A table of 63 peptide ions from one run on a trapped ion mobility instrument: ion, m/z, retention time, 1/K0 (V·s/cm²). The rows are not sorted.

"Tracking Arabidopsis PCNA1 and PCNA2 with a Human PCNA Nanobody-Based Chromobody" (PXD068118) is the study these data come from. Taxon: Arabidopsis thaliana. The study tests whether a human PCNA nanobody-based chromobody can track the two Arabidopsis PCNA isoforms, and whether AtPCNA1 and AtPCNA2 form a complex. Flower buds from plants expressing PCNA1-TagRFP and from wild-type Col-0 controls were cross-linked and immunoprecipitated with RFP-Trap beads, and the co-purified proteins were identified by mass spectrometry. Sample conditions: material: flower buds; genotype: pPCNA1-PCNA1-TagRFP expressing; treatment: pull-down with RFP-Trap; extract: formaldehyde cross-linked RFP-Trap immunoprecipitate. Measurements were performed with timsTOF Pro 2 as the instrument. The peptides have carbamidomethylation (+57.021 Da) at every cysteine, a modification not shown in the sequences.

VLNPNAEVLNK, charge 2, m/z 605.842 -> 1/K0 0.918, RT 26.0 min
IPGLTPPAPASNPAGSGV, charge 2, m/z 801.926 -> 1/K0 1.045, RT 51.5 min
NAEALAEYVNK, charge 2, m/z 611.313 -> 1/K0 0.916, RT 29.2 min
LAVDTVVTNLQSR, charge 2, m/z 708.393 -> 1/K0 0.989, RT 47.2 min
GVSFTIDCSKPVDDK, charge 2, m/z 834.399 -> 1/K0 1.090, RT 31.5 min
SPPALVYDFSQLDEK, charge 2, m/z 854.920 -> 1/K0 1.097, RT 64.7 min
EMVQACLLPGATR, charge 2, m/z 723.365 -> 1/K0 0.989, RT 44.0 min
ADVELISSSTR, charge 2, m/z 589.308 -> 1/K0 0.892, RT 26.4 min
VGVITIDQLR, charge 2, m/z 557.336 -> 1/K0 0.875, RT 49.0 min
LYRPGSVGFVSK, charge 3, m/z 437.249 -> 1/K0 0.761, RT 27.4 min
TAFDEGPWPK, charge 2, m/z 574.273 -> 1/K0 0.880, RT 38.1 min
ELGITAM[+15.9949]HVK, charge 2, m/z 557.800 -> 1/K0 0.922, RT 18.0 min
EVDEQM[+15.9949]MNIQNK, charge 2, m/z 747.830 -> 1/K0 0.985, RT 15.6 min
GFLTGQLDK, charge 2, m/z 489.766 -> 1/K0 0.836, RT 35.4 min
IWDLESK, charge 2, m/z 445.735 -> 1/K0 0.820, RT 33.3 min
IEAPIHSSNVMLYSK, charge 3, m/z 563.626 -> 1/K0 0.820, RT 37.9 min
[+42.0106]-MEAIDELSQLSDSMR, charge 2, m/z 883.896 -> 1/K0 1.153, RT 79.1 min
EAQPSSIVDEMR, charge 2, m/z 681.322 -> 1/K0 0.952, RT 34.1 min
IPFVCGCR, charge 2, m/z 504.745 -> 1/K0 0.842, RT 32.5 min
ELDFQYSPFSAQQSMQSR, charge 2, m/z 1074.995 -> 1/K0 1.196, RT 58.5 min
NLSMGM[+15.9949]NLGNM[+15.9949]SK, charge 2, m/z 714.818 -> 1/K0 0.980, RT 21.8 min
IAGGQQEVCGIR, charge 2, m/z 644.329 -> 1/K0 0.923, RT 17.4 min
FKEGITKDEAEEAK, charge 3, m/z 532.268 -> 1/K0 0.828, RT 12.8 min
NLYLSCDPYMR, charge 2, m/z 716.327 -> 1/K0 0.985, RT 43.4 min
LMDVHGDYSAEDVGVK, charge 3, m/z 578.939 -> 1/K0 0.825, RT 30.3 min
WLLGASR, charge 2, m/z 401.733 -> 1/K0 0.788, RT 38.1 min
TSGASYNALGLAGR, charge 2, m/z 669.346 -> 1/K0 0.950, RT 32.4 min
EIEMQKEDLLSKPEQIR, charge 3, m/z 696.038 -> 1/K0 0.914, RT 36.1 min
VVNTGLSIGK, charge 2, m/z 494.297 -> 1/K0 0.840, RT 25.5 min
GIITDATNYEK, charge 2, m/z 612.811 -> 1/K0 0.928, RT 26.8 min
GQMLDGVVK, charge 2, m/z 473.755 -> 1/K0 0.810, RT 27.7 min
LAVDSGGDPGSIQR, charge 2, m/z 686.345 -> 1/K0 0.946, RT 19.8 min
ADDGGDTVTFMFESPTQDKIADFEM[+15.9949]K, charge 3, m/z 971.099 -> 1/K0 1.009, RT 65.6 min
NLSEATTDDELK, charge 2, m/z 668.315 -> 1/K0 0.941, RT 19.6 min
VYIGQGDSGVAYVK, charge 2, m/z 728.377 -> 1/K0 1.007, RT 31.7 min
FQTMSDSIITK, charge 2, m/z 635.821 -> 1/K0 0.931, RT 35.4 min
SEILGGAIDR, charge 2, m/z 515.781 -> 1/K0 0.864, RT 30.3 min
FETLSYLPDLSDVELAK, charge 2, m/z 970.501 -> 1/K0 1.174, RT 73.6 min
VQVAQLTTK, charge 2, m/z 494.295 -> 1/K0 0.836, RT 20.7 min
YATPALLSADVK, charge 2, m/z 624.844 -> 1/K0 0.933, RT 45.3 min
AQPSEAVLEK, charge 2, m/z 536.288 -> 1/K0 0.867, RT 16.9 min
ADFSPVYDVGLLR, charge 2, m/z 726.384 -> 1/K0 1.007, RT 66.4 min
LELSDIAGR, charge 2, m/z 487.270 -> 1/K0 0.826, RT 28.6 min
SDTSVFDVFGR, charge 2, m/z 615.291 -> 1/K0 0.905, RT 61.9 min
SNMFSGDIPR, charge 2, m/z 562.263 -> 1/K0 0.872, RT 35.3 min
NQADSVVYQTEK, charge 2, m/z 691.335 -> 1/K0 0.972, RT 16.0 min
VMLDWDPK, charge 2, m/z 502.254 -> 1/K0 0.841, RT 44.2 min
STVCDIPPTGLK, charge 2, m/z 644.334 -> 1/K0 0.926, RT 30.8 min
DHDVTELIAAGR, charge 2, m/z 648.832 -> 1/K0 0.946, RT 34.1 min
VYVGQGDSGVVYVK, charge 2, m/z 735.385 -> 1/K0 1.015, RT 31.3 min
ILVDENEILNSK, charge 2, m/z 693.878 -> 1/K0 0.999, RT 44.4 min
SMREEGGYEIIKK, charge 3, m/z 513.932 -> 1/K0 0.824, RT 17.3 min
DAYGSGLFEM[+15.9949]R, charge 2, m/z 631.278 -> 1/K0 0.931, RT 36.2 min
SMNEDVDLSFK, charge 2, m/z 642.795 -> 1/K0 0.925, RT 39.8 min
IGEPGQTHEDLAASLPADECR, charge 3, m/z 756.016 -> 1/K0 0.900, RT 32.2 min
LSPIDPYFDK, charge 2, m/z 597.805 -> 1/K0 0.905, RT 47.7 min
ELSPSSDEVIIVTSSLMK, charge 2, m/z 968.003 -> 1/K0 1.151, RT 72.8 min
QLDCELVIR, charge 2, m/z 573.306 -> 1/K0 0.905, RT 38.5 min
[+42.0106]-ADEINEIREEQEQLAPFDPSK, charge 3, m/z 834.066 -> 1/K0 1.010, RT 66.3 min
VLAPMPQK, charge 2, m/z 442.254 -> 1/K0 0.789, RT 20.6 min
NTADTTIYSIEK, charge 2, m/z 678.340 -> 1/K0 0.941, RT 29.1 min
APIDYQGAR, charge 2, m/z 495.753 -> 1/K0 0.827, RT 15.4 min
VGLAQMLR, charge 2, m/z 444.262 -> 1/K0 0.800, RT 43.9 min